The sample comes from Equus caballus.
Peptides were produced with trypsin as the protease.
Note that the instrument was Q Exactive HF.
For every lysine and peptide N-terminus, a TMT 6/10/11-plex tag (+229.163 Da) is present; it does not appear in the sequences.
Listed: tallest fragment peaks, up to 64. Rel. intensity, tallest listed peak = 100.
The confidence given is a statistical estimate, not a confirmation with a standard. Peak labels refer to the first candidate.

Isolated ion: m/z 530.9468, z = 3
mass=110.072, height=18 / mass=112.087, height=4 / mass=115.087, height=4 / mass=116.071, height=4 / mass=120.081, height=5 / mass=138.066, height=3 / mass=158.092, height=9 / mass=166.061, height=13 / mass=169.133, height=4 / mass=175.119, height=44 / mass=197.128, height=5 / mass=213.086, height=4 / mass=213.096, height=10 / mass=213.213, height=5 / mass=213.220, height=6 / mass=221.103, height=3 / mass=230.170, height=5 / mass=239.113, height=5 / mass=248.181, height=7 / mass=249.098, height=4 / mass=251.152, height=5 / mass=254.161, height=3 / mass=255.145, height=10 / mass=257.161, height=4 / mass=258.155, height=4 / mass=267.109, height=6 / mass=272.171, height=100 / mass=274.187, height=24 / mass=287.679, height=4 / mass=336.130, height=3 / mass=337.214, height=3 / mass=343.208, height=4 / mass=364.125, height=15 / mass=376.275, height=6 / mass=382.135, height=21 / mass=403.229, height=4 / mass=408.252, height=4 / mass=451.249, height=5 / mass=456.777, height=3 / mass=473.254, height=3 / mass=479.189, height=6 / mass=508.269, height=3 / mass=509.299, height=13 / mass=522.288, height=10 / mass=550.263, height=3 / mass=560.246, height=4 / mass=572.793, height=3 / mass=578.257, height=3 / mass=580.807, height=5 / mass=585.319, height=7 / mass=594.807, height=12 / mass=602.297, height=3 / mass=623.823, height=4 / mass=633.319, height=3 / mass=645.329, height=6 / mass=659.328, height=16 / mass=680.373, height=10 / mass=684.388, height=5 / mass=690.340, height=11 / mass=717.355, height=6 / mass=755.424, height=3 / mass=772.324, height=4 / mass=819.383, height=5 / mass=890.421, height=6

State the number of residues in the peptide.
Residue count: 12.

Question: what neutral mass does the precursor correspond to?
1589.819 Da [(m/z − 1.00728) × 3].

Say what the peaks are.
y1 = 175.119; y2 = 274.187; b10^2+ = 659.328; b9^2+ = 594.807; y6 = 690.340; y1-17 = 158.092; b3-17 = 585.319; y8 = 890.421; tag ion = 230.170; b2^2+ = 251.152; b6^2+ = 451.249; y7 = 819.383; b4-17 = 684.388; y2-17 = 257.161; y11^2+ = 623.823; y3 = 403.229; imm. R-17 = 112.087; b5-17 = 755.424; y5 = 633.319

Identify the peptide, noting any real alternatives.
  DRTVAEGTEEVR (prob. 99%)

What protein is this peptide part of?
Muscle-restricted coiled-coil protein (CAVIN4, F7A8K8), residues 278 to 289.

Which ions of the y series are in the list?
y1, y2, y3, y5, y6, y7, y8 and y11.

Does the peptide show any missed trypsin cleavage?
Cleavage was missed after R2, for a total of 1.

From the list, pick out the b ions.
b2, b6, b9 and b10.